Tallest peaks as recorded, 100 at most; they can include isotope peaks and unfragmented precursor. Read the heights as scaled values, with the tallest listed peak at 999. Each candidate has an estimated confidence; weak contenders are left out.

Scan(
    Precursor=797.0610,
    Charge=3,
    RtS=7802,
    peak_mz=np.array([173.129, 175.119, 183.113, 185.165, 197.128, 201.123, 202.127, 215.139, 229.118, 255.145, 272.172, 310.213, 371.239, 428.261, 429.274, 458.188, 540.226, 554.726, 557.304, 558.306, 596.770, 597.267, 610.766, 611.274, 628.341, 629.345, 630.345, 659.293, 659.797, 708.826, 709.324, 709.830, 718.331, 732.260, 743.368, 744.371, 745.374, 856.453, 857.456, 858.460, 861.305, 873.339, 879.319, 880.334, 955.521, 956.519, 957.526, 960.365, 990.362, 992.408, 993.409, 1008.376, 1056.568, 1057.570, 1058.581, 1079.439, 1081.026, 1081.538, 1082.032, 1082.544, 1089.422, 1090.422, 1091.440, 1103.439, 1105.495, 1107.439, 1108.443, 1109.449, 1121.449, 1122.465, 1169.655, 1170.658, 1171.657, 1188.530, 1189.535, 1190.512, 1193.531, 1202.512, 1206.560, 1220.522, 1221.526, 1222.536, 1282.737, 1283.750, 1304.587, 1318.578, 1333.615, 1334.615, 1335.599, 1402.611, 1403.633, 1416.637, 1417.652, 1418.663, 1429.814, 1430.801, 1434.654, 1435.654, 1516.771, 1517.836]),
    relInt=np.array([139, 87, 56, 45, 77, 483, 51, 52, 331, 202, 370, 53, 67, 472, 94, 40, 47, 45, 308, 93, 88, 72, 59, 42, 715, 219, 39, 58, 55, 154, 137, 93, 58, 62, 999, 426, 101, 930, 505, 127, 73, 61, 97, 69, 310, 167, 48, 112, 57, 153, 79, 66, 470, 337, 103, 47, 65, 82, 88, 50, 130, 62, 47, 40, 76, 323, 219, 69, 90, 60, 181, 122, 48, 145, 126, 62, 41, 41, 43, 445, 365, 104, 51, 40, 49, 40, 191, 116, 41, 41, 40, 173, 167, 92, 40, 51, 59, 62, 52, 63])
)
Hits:
1) VEGGDYDHSFIITVLDAEGVPR 99%
Molecular formula: C106H161N27O36
Calculated monoisotopic mass: 2388.1598 Da
Intensity explained: 82%
Bonds covered: 16 of 21
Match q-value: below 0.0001
Source protein: Signale peptide (B9G79_06280, A0A1Z3N714)
Precursor neutral mass: 2388.161 Da
Marked peaks: y1 (175.119); internal VP (197.128); a2 (201.123); a2 isotope (202.127); internal IT (215.139); b2 (229.118); y2-NH3 (255.145); y2 (272.172); y3 (371.239); y4 (428.261); b5 (458.188); y5 (557.304); y5 isotope (558.306); b11++ (610.766); y6 (628.341); y6 isotope (629.345); y6 2nd isotope (630.345); b13-H2O++ (708.826); b13-H2O++ isotope (709.324); b13-H2O++ 2nd isotope (709.830); y7 (743.368); y7 isotope (744.371); y7 2nd isotope (745.374); y8 (856.453); y8 isotope (857.456); y8 2nd isotope (858.460); b8 (873.339); y9 (955.521); y9 isotope (956.519); y9 2nd isotope (957.526); b9 (960.365); y10 (1056.568); y10 isotope (1057.570); y10 2nd isotope (1058.581); a10 (1079.439); y20++ (1081.026); y20++ isotope (1081.538); y20++ 2nd isotope (1082.032); b10-H2O (1089.422); b10-H2O isotope (1090.422); b10 (1107.439); b10 isotope (1108.443); b10 2nd isotope (1109.449); y11 (1169.655); y11 isotope (1170.658); y11 2nd isotope (1171.657); b11-H2O (1202.512); b11 (1220.522); b11 isotope (1221.526); b11 2nd isotope (1222.536); y12 (1282.737); y12 isotope (1283.750); b12 (1333.615); b12 isotope (1334.615); b13-H2O (1416.637); b13-H2O isotope (1417.652); b13-H2O 2nd isotope (1418.663); y13 (1429.814); b13 (1434.654); b13 isotope (1435.654)

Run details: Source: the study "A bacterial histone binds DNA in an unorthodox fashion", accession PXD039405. Recorded for this sample: organism: Bdellovibrio bacteriovorus; material: cells; extract: whole cell extract; method: Q Exactive, HCD, 120 min gradient. Protease: trypsin. Dissociation method: HCD.